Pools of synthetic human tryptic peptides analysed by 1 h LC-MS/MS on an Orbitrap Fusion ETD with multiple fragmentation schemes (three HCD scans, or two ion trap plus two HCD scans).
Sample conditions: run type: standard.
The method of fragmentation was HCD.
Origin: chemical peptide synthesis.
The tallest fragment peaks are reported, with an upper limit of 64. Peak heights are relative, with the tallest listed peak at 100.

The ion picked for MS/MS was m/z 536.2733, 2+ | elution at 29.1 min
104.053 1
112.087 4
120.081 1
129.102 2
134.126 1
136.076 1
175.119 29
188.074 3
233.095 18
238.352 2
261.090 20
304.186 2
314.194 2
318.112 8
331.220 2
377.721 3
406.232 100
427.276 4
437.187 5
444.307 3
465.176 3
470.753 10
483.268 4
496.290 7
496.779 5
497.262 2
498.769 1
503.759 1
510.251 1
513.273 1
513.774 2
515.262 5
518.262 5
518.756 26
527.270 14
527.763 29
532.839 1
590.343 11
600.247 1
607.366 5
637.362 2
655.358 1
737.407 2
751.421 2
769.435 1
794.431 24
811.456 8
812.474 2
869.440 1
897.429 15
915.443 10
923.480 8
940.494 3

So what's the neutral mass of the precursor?
Neutral mass: 1070.532 Da; formula: (m/z − 1.00728) × 2.

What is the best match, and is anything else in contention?
1. MEGFYLRR | high, 99%

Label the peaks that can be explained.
[(406.23, "y6^2"), (175.12, "y1"), (527.76, "precursor-NH3^2"), (794.43, "y6-NH3"), (261.09, "b2"), (233.10, "a2"), (897.43, "b7"), (527.27, "precursor-H2O^2"), (590.34, "y4-NH3"), (470.75, "y7^2"), (318.11, "b3"), (923.48, "y7-NH3"), (811.46, "y6"), (437.19, "a4"), (607.37, "y4"), (427.28, "y3-NH3"), (112.09, "immonium R-NH3"), (444.31, "y3"), (940.49, "y7"), (377.72, "y5^2"), (465.18, "b4"), (737.41, "y5-NH3"), (304.19, "y4^2"), (331.22, "y2"), (314.19, "y2-NH3"), (104.05, "immonium M"), (136.08, "immonium Y"), (120.08, "immonium F")]

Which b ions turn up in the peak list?
b2, b3, b4 and b7.

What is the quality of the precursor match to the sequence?
Theory gives m/z 536.2738; the error is then -1.0 ppm.

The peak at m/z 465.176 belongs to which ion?
The ion b4 gives the peak at m/z 465.176; it corresponds to the first 4 residues (MEGF), charge 1+.

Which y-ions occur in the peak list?
y1, y2, y3, y4, y5, y6 and y7.